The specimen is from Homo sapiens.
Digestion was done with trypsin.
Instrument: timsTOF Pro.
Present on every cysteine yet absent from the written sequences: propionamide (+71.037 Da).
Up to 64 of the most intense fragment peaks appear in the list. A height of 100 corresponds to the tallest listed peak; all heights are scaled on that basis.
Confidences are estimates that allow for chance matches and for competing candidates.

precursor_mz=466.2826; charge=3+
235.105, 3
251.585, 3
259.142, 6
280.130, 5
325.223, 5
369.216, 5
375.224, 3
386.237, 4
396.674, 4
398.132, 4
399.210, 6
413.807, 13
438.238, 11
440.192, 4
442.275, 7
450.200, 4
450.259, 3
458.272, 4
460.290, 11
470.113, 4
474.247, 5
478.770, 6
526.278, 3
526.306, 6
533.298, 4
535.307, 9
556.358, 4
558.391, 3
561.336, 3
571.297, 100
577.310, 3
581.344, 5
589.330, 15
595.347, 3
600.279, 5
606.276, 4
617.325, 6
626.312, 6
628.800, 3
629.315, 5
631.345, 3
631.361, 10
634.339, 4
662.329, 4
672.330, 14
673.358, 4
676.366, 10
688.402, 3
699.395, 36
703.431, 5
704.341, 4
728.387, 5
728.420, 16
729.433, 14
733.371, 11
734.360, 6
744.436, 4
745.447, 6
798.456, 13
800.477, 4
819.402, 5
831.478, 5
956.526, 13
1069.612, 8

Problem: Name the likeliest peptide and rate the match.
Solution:
1. ITILGTVKPNANR | confident

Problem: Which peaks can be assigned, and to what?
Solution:
VKP internal	325.223
y(8)^2	450.259
y(4)	474.247
y(9)^2	478.770
y(10)-18^2	526.306
y(10)^2	535.307
y(5)	571.297
y(6)	699.395
y(7)	798.456
y(9)	956.526
y(10)	1069.612

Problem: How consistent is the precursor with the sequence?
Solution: The expected m/z is 466.2805, making the error +4.4 ppm.